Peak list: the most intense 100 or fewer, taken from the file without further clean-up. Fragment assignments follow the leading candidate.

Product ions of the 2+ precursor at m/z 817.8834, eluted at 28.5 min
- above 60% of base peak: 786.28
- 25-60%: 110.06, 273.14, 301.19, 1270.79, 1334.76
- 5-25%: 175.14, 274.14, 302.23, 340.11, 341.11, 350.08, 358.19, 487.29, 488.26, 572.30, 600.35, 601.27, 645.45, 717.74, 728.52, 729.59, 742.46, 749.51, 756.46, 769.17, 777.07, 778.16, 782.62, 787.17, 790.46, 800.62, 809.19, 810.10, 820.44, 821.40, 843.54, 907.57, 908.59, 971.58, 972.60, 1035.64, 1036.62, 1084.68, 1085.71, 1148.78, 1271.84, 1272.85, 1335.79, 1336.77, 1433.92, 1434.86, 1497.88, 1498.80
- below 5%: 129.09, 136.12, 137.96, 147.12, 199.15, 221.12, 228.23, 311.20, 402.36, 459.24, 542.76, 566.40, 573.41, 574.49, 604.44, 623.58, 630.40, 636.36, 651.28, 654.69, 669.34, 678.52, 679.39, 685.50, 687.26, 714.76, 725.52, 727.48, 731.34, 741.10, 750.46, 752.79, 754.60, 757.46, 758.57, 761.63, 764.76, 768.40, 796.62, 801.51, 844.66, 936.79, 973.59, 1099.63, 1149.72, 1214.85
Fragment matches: 175.14 y1, 749.51 y6, 820.44 y7, 907.57 y8, 1035.64 y9, 1148.78 y10, 1334.76 y12, 1497.88 y13, 301.19 b2, 358.19 b3, 487.29 b4, 600.35 b5, 728.52 b6, 1099.63 b10, 273.14 a2, 459.24 a4, 572.30 a5, 809.19 precursor-H2O++, 136.12 immonium Y, 488.26 b4 iso1, 750.46 y6 iso1, 821.40 y7 iso1, 1036.62 y9 iso1, 1149.72 y10 iso1, 1335.79 y12 iso1, 1498.80 y13 iso1
Candidate: HYGEIQSANVM(ox)VDR 0.99
Modified residues: oxidation on M11
Molecular formula: C68H107N21O24S
Theoretical neutral mass: 1633.7519 Da
Mass error: +0.2 ppm
Intensity explained: 35%
Backbone bonds with an ion: 10 of 13
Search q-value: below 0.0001
Taxon: Toxoplasma gondii

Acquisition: The sample comes from Toxoplasma gondii. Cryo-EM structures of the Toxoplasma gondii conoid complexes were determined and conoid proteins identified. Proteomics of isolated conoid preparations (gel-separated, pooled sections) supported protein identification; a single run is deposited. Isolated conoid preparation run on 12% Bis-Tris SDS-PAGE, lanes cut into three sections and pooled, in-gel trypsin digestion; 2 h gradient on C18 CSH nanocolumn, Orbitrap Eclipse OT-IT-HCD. The peptides result from digestion with trypsin. Instrument | Orbitrap Eclipse. Fragment tolerance: 0.5 m/z.